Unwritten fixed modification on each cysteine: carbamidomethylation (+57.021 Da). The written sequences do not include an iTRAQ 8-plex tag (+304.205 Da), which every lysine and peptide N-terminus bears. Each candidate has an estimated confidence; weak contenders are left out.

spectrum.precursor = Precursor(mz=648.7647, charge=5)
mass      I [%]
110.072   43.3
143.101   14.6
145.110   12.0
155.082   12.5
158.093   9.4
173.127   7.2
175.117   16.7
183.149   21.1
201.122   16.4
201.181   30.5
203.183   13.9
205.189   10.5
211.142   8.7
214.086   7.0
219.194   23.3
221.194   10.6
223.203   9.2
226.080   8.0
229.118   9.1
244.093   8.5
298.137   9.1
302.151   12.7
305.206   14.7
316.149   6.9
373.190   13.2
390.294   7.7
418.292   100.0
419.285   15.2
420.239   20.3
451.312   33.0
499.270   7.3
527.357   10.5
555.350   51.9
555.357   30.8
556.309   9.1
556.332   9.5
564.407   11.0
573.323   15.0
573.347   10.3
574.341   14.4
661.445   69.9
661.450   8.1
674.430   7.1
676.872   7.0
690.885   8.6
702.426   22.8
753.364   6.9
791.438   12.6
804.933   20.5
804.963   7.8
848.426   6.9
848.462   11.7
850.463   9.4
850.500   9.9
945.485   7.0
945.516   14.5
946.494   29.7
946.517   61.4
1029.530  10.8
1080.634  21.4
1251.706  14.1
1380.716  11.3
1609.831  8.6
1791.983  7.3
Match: DKLDGNELDLSLSDLNEVPIK (0.90)
Modified residues: only the fixed ones; Molecular formula: C121[13C]21H239N34[15N]3O47; Theoretical neutral mass: 3238.8065 Da; Precursor mass error: -6.0 ppm; Bond coverage: 8 of 20; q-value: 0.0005; Precursor neutral mass: 3238.787 Da; Order taken from the database: K2-D4, G5-N6, L8-D9, L10-V18
Assigned peaks: 451.312 -> y1; 564.407 -> y2; 661.450 -> y3; 420.239 -> b1; 1080.634 -> b4; 1251.706 -> b6; 690.885 -> b7²⁺; 804.933 -> b9²⁺; 1791.983 -> b11-NH3

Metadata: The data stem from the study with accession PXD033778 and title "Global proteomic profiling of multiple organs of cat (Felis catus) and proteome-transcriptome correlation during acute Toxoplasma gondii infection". The biological material was derived from Felis catus. The sample: time: 7 days post-infection. Digestion enzyme: trypsin. Run on TripleTOF 5600.